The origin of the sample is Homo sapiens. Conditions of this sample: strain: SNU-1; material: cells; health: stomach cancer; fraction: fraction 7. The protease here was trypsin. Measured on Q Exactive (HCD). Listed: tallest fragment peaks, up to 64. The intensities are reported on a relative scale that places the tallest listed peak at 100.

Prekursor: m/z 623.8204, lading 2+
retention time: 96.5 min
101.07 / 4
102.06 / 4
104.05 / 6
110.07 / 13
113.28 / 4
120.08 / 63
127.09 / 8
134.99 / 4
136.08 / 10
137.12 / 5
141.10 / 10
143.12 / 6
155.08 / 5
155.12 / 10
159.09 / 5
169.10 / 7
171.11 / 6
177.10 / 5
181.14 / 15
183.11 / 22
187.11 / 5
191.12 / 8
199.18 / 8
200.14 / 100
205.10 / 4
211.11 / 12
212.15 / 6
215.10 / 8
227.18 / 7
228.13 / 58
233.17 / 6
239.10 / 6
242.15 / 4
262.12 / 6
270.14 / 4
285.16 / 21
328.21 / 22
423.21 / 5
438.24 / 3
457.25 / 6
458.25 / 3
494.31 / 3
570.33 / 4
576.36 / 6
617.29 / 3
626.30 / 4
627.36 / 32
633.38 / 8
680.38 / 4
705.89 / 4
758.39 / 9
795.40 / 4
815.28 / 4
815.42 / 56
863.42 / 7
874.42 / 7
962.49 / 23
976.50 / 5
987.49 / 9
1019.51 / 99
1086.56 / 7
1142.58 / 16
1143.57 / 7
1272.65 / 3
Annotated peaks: 181.14 [y1 +R[+6.0201]], 328.21 [y2 +F], 457.25 [y3 +E], 570.33 [y4 +I], 627.36 [y5 +G], 758.39 [y6 +M], 815.42 [y7 +G], 962.49 [y8 +F], 1019.51 [y9 +G], 228.13 [b2 +NL], 285.16 [b3 +G], 211.11 [b2-NH3], 200.14 [a2], 143.12 [int LG-CO], 171.11 [int LG], 177.10 [int GF-CO], 205.10 [int GF], 262.12 [int GFG], 102.06 [Imm-E], 104.05 [Imm-M], 120.08 [Imm-F]
Ranking:
1) NLGFGMGIEFR[+6.0201] (0.99)
PTMs: a heavy SILAC label on R11
Theoretical neutral mass: 1245.6272 Da
Backbone bonds with an ion: 9 of 10
From protein: FACT complex subunit SPT16 (SUPT16H, Q9Y5B9)
Location: 347-357
Protein's organism: Homo sapiens
Measured neutral mass: 1245.626 Da
Residues whose order the peaks leave open: N1-L2